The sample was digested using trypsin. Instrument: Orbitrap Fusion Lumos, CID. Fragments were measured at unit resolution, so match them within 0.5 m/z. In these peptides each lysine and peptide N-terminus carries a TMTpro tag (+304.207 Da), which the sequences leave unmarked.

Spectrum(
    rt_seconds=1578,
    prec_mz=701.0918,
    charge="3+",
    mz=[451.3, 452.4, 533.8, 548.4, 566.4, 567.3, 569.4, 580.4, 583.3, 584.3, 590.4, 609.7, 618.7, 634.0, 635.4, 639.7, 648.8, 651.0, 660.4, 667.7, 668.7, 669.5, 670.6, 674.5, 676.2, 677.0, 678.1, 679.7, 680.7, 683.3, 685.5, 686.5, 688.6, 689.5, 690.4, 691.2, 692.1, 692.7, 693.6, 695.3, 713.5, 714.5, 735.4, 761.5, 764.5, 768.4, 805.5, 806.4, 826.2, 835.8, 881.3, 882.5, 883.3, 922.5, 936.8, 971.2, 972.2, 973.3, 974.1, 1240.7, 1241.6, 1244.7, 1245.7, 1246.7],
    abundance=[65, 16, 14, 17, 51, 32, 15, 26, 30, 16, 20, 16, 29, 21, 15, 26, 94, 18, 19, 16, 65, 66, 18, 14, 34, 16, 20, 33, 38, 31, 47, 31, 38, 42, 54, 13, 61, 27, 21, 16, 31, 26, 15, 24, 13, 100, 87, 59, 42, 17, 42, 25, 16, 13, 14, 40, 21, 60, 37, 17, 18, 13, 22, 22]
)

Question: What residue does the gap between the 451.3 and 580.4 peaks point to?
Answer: They sit 129.1 apart, and that matches glutamate (E) (residue mass 129.0).

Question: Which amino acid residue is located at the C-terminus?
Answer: K, lysine.

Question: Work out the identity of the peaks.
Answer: y(1) (451.3), y(1) M+1 (452.4), b(4) 2+ (533.8), y(2) (580.4), y(8) 2+ (583.3), b(5) 2+ (590.4), b(6) 2+ (634.0), b(7)-H2O 2+ (660.4), b(7) 2+ (669.5), precursor-H2O 3+ (695.3), b(9) 2+ (761.5), y(4) (764.5), b(10) 2+ (826.2), y(6) (922.5)

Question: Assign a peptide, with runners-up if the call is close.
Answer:
1) AKEELSAALEK, 99%